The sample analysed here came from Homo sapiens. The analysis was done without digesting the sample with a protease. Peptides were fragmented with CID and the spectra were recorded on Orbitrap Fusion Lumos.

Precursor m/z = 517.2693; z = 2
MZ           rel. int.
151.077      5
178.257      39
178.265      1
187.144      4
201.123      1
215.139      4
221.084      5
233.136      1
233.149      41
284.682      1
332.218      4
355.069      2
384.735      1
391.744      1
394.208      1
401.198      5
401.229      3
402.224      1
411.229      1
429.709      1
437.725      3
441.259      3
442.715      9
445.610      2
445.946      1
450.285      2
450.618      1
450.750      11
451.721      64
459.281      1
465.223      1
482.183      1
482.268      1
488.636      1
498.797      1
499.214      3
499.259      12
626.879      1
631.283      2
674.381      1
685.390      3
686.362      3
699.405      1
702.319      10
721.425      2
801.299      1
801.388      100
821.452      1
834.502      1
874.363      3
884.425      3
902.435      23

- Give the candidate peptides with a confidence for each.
    DPFRDAVTL (99%)

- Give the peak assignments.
  201.123 → internal VT
215.139 → y2-18
233.149 → y2
332.218 → y3
401.198 → b7^2+
401.229 → internal PFR
402.224 → y7-18^2+
411.229 → y7^2+
442.715 → b8-18^2+
450.750 → y8-18^2+
451.721 → b8^2+
631.283 → b5
674.381 → y6
686.362 → internal PFRDAV
702.319 → b6
801.388 → b7
821.452 → y7
884.425 → b8-18
902.435 → b8

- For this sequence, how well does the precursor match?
  The error is 0.0 ppm relative to the theoretical m/z of 517.2693.

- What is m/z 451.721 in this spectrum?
  mz=451.721; ion=b8^2+; description=the first 8 residues (DPFRDAVT), charge 2+

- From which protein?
  E3 ubiquitin-protein ligase TRIM35 (TRIM35, Q9UPQ4), residues 26 to 34.

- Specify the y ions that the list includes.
  y2, y3, y6 and y7.